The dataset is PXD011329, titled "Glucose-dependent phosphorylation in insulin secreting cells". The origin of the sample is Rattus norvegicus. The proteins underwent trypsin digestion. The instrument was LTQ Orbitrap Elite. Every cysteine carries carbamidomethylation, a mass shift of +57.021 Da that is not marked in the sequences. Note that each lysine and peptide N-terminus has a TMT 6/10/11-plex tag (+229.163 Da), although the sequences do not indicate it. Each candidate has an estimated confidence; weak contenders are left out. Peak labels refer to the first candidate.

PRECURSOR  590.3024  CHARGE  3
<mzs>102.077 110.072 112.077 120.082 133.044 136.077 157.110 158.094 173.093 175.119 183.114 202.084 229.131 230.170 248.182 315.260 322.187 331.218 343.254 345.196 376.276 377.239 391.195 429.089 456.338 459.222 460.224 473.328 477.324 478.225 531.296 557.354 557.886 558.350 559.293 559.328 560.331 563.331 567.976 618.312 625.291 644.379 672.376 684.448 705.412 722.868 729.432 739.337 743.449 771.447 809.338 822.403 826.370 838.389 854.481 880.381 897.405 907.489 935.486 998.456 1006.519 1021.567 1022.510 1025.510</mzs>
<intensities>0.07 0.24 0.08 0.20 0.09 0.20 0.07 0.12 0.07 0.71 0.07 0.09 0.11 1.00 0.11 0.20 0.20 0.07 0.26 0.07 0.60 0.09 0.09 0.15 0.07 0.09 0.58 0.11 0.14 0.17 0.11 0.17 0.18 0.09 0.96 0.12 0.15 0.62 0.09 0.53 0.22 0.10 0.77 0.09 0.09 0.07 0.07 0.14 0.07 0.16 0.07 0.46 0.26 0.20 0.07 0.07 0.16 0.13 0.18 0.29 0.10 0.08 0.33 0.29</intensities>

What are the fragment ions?
Imm-F: 120.08
y1-18: 157.11
y1-17: 158.09
y1: 175.12
intact tag: 230.17
b1: 345.20
y3: 391.20
b2: 460.22
y4: 478.23
a3: 531.30
b3: 559.29
y5: 625.29
a4: 644.38
b4: 672.38
y6: 739.34
a5: 743.45
b5: 771.45
y7-17: 809.34
y7: 826.37
b6-18: 854.48
y8-17: 880.38
y8: 897.41
y9: 998.46

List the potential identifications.
DDVIVTASNFSSER (0.99)

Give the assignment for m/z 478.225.
The annotation at m/z 478.225 is y4, which stands for the last 4 residues (SSER), charge 1+.

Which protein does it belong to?
GTP-binding protein 1 (Gtpbp1, D2XV59), residues 345 to 358.

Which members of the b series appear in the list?
b1, b2, b3, b4 and b5.

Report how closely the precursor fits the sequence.
The deviation from the calculated m/z of 590.3020 is +0.7 ppm.